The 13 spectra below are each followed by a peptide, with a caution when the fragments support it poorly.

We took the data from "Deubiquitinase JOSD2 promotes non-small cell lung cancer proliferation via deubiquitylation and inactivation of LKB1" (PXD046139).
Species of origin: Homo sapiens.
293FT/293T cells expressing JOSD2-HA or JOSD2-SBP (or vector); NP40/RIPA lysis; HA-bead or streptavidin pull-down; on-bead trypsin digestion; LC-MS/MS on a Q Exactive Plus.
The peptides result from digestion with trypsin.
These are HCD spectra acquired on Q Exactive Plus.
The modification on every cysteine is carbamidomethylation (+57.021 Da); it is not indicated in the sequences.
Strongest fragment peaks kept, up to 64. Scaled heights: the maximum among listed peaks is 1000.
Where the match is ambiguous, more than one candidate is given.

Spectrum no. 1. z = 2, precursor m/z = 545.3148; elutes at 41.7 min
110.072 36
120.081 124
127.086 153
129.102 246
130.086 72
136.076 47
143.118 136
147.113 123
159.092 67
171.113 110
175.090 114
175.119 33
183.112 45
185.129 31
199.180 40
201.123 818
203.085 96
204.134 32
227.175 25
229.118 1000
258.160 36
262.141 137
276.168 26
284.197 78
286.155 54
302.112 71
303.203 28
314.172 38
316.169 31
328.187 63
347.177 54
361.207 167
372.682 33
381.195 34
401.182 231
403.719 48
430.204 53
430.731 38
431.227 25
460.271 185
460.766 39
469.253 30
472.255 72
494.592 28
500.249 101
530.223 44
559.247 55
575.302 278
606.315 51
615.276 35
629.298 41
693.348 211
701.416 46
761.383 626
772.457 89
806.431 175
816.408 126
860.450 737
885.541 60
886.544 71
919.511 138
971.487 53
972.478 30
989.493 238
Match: AVILSHFFR
Reliability: 85%
Peak identities:
| m/z | ion |
|---|---|
| 175.12 | y1 |
| 469.25 | y3 |
| 606.32 | y4 |
| 693.35 | y5 |
| 347.18 | y5^2 |
| 806.43 | y6 |
| 403.72 | y6^2 |
| 919.51 | y7 |
| 171.11 | b2 |
| 284.20 | b3 |
| 143.12 | a2 |
| 110.07 | Imm-H |
| 120.08 | Imm-F |

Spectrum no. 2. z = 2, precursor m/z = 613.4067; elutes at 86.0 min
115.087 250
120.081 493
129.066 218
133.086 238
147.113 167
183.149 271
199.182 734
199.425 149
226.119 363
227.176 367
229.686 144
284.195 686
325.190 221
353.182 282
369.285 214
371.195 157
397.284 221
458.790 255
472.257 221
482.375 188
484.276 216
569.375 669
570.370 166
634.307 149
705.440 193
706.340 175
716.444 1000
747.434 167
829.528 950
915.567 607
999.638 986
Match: LLGLLFPLLAR
Reliability: 85%
Peak identities:
| m/z | ion |
|---|---|
| 569.38 | y5 |
| 716.44 | y6 |
| 829.53 | y7 |
| 999.64 | y9 |
| 227.18 | b2 |
| 284.20 | b3 |
| 397.28 | b4 |
| 199.18 | a2 |
| 369.29 | a4 |
| 120.08 | Imm-F |

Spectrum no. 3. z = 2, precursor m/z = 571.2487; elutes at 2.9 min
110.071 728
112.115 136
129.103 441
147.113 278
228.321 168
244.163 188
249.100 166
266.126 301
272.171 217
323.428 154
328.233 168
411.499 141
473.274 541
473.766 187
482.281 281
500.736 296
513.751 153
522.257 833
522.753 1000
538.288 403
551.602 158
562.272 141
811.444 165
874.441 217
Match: unassigned

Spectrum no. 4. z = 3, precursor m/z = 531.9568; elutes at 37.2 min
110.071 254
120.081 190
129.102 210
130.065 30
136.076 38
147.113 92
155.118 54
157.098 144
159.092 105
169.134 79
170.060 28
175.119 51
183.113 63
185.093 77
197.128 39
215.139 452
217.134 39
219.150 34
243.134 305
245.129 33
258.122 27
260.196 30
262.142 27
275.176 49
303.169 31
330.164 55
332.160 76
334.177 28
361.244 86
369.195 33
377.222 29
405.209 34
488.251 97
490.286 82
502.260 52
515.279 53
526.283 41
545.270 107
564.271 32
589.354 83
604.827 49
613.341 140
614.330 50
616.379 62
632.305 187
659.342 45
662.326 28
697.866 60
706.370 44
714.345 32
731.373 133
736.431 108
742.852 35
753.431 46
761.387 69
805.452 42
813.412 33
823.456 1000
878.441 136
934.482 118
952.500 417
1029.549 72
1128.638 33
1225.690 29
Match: unknown

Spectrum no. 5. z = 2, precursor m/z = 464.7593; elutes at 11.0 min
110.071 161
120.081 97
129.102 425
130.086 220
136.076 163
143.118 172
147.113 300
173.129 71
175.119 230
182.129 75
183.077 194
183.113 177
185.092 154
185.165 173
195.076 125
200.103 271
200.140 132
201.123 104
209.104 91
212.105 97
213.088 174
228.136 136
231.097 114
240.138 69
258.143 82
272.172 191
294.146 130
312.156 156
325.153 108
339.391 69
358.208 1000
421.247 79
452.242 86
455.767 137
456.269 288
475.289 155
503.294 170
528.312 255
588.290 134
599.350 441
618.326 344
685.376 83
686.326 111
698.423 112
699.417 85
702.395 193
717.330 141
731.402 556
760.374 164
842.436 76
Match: ETVAGIPNK
Reliability: 90%
Peak identities:
| m/z | ion |
|---|---|
| 147.11 | y1 |
| 358.21 | y3 |
| 528.31 | y5 |
| 599.35 | y6 |
| 698.42 | y7 |
| 231.10 | b2 |
| 129.10 | y1-H2O |
| 130.09 | y1-NH3 |
| 213.09 | b2-H2O |
| 312.16 | b3-H2O |
| 228.14 | internal VAG |

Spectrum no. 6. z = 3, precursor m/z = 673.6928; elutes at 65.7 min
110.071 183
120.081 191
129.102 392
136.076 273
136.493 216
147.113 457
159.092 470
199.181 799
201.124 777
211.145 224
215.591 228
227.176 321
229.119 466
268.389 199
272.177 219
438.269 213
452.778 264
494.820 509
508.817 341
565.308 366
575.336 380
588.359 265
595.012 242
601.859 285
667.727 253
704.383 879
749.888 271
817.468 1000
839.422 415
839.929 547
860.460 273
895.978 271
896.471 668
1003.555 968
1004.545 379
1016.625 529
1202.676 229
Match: none found

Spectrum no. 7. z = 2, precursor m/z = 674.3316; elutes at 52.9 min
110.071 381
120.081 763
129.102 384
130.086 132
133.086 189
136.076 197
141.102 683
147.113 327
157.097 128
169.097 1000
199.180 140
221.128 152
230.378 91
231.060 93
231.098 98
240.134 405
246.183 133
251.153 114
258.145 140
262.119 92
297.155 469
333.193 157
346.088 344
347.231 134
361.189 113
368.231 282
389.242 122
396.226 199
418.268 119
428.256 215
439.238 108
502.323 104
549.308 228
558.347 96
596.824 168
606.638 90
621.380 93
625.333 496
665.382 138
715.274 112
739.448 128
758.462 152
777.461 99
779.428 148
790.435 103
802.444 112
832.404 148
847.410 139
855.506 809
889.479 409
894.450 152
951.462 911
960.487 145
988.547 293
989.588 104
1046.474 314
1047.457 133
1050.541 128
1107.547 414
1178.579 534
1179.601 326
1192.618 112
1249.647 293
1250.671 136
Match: DDDFPSLQAIAR
Reliability: 60%
Peak identities:
| m/z | ion |
|---|---|
| 558.35 | y5 |
| 758.46 | y7 |
| 855.51 | y8 |
| 428.26 | y8^2 |
| 231.06 | b2 |
| 346.09 | b3 |
| 120.08 | Imm-F |

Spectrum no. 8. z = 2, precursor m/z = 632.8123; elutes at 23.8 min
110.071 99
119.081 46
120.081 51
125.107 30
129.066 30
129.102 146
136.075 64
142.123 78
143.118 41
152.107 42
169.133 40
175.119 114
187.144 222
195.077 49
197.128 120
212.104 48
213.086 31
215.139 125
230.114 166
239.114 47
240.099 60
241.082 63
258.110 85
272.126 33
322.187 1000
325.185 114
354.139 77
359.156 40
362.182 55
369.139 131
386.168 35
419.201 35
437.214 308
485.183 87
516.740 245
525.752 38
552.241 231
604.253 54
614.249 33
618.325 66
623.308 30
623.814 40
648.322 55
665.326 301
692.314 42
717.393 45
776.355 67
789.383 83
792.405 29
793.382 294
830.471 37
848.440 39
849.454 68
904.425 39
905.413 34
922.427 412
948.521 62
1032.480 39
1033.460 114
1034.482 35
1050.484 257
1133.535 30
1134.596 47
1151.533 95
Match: QTLEMRTEEK
Reliability: 75%
Peak identities:
| m/z | ion |
|---|---|
| 793.38 | y6 |
| 922.43 | y7 |
| 230.11 | b2 |
| 129.10 | y1-H2O |
| 776.36 | y6-NH3 |
| 904.43 | y7-H2O |
| 905.41 | y7-NH3 |
| 212.10 | b2-H2O |
| 213.09 | b2-NH3 |
| 325.19 | b3-H2O |
| 623.81 | prec-H2O^2 |

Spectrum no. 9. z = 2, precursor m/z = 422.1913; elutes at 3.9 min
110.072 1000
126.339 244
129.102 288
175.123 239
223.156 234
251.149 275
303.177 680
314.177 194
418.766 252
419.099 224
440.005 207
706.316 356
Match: HGNEVCK
Reliability: 60%
Peak identities:
| m/z | ion |
|---|---|
| 706.32 | y6 |
| 129.10 | y1-H2O |
| 110.07 | Imm-H |

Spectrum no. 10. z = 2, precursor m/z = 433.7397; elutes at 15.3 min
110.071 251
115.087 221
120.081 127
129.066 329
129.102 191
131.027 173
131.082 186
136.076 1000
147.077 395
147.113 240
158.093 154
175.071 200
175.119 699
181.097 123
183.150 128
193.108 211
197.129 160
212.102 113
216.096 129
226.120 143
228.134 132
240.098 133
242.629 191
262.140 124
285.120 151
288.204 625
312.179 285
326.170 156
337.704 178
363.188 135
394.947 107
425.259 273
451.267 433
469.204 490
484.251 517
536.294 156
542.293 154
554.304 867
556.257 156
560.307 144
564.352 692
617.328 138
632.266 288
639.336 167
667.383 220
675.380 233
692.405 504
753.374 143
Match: SSQLYLR
Reliability: 90%
Peak identities:
| m/z | ion |
|---|---|
| 175.12 | y1 |
| 288.20 | y2 |
| 451.27 | y3 |
| 564.35 | y4 |
| 692.41 | y5 |
| 175.07 | b2 |
| 158.09 | y1-NH3 |
| 675.38 | y5-NH3 |
| 285.12 | b3-H2O |
| 147.08 | a2 |
| 136.08 | Imm-Y |

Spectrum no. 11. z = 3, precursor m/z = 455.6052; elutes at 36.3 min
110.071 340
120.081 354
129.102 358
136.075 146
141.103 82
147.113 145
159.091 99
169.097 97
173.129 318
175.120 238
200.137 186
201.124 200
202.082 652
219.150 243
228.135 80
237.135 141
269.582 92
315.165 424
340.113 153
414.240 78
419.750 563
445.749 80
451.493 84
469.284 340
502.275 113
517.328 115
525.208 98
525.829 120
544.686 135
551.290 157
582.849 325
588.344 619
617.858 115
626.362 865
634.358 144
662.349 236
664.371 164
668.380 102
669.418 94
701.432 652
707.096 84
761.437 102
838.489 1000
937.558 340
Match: none found

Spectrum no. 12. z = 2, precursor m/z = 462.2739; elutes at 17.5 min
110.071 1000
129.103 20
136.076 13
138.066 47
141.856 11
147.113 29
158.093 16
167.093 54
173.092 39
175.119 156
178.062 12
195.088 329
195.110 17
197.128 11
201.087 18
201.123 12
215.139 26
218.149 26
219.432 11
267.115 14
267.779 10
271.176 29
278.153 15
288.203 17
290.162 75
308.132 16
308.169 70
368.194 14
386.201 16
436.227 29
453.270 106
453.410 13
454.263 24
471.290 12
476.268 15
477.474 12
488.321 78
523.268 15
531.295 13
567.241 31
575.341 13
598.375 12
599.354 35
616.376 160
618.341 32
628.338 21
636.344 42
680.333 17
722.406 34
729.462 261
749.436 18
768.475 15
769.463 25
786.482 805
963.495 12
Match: HANLLSLR
Reliability: 55%
Peak identities:
| m/z | ion |
|---|---|
| 175.12 | y1 |
| 288.20 | y2 |
| 488.32 | y4 |
| 786.48 | y7 |
| 436.23 | b4 |
| 636.34 | b6 |
| 749.44 | b7 |
| 158.09 | y1-NH3 |
| 271.18 | y2-NH3 |
| 471.29 | y4-NH3 |
| 768.48 | y7-H2O |
| 769.46 | y7-NH3 |
| 531.30 | b5-H2O |
| 618.34 | b6-H2O |
| 453.27 | prec-H2O^2 |
| 201.12 | internal LS |
| 110.07 | Imm-H |

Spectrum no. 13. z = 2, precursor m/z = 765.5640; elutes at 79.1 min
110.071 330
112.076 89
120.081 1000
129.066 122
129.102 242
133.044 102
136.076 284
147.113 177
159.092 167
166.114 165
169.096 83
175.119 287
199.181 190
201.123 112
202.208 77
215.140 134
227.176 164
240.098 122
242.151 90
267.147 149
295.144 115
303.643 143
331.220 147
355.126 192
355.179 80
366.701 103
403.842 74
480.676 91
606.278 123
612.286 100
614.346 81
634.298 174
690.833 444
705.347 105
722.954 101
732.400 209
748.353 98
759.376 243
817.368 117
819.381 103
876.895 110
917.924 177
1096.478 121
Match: no confident match